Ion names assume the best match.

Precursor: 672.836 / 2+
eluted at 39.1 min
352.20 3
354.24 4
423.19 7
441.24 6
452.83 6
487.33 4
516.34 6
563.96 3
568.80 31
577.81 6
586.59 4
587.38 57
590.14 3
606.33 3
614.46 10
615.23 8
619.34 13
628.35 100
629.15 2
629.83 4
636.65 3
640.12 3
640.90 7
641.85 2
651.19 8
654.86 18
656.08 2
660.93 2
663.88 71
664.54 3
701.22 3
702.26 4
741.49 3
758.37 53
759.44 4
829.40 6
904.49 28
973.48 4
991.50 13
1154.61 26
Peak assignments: 354.24 (y3 +YTA), 441.24 (y4 +S), 758.37 (y7 +PGY), 829.40 (y8 +A), 516.34 (b3 +(tmt)-TGQ), 587.38 (b4 +A), 741.49 (b6 +PG), 904.49 (b7 +Y), 991.50 (b8 +S), 1154.61 (b9 +Y), 423.19 (y4-18), 973.48 (b8-18), 663.88 (parent-18^2), 759.44 (y7 isotope)
Call: (tmt)-TGQAPGYSYTA - secure
Chemical formula: C57[13C]4H90N13[15N]O20
Calculated mass: 1343.6560 Da
Backbone bonds with an ion: 6 of 10
From protein: Cytochrome c (CYCS, P99999)
Position in protein: 41-51
Observed mass: 1343.657 Da
Termini: one end was not made by the enzyme
Order taken from the database: T1-Q3, P5-G6, T10-A11

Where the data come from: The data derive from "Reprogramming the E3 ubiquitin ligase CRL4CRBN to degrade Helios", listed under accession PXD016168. Species of origin: Homo sapiens. Sample conditions: run type: fraction series; strain: Jurkat; material: cells; health: T-cell acute lymphoblastic leukemia cell line; time: 4 hours; tmt channels: vehicle (DMSO) x3, ALV1 1 µM, ALV2 1 µM; fraction: 9. The peptides result from digestion with trypsin. Peptides were fragmented with CID and the spectra were recorded on Orbitrap Fusion Lumos. Expect fragment mass errors of up to 0.5 m/z.